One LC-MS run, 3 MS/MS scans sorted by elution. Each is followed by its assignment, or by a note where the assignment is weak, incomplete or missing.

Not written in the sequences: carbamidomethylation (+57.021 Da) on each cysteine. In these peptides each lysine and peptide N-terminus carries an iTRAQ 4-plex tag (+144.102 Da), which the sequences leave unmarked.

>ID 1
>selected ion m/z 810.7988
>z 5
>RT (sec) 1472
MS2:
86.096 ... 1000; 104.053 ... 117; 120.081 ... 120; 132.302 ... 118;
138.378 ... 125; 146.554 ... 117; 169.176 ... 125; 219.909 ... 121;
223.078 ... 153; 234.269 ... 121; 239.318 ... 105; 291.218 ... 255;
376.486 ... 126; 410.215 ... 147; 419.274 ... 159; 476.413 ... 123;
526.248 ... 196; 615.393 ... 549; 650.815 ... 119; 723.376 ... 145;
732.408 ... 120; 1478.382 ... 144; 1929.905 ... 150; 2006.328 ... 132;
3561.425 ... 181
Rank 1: YSMPVPMMNIIN(deam)GGEHADNNVDIQEFMIQPVGAK picked at isotope +1
Confidence: 30%
Alternatives: YSMPVPMMNIINGGEHADNNVDIQEFMIQPVGAK picked at isotope +2 (confidence 5%); YSMPVPMMNIINGGEHADN(deam)NVDIQEFMIQPVGAK picked at isotope +1 (confidence 5%); YSMPVPMMNIINGGEHADNN(deam)VDIQEFMIQPVGAK picked at isotope +1 (confidence 5%); something unlisted (confidence 55%)
Ion assignments, assuming the first: imm L/I = 86.096; imm M = 104.053; imm F = 120.081; y1 = 291.218; y3 = 419.274; b3 = 526.248; y5 = 615.393

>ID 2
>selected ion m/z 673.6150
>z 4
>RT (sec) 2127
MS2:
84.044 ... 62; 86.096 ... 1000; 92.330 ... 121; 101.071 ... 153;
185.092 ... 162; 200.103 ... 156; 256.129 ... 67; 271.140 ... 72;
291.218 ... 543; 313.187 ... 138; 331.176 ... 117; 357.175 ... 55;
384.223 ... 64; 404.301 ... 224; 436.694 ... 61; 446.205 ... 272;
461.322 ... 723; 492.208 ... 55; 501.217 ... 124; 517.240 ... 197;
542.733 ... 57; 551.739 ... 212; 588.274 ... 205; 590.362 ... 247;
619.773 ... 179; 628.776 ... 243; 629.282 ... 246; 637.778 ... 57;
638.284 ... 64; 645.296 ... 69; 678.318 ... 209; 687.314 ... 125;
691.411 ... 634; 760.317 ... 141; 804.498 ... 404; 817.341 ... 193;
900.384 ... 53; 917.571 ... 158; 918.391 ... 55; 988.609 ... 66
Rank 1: AN(deam)DAAGDGTTTATVLAQAIITEGLK
Confidence: 95%
Chemical formula: C109[13C]6H195N29[15N]2O42 | Precursor mass error: +3.4 ppm
Ion assignments: imm E-H2O = 84.044; imm L/I = 86.096; imm Q = 101.071; int AQ = 200.103; int AQA = 271.140; y1 = 291.218; int LAQ = 313.187; b2 = 331.176; int LAQA = 384.223; y2 = 404.301; b3 = 446.205; y3 = 461.322; b4 = 517.240; b5 = 588.274; y4 = 590.362; b6 = 645.296; y5 = 691.411; b7 = 760.317; y6 = 804.498; b8 = 817.341; b9-H2O = 900.384; y7 = 917.571; b9 = 918.391; y8 = 988.609

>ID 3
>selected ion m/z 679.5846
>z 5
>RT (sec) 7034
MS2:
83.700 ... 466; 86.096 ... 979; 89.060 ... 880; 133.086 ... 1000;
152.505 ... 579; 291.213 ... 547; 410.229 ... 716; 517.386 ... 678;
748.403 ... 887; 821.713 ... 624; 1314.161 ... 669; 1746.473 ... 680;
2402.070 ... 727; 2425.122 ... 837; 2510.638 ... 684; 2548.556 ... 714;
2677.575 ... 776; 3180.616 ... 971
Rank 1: FGVSAAAAVAVAAGPVEAAEEKTEFDVILK picked at isotope +1
Confidence: 60%
Alternatives: something unlisted (confidence 40%)
Ion assignments: imm L/I = 86.096; y1 = 291.213; y3 = 517.386; b7 = 748.403

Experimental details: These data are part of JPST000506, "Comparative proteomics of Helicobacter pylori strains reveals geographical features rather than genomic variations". Sample details: organism: Helicobacter pylori. Proteins were proteolysed with trypsin.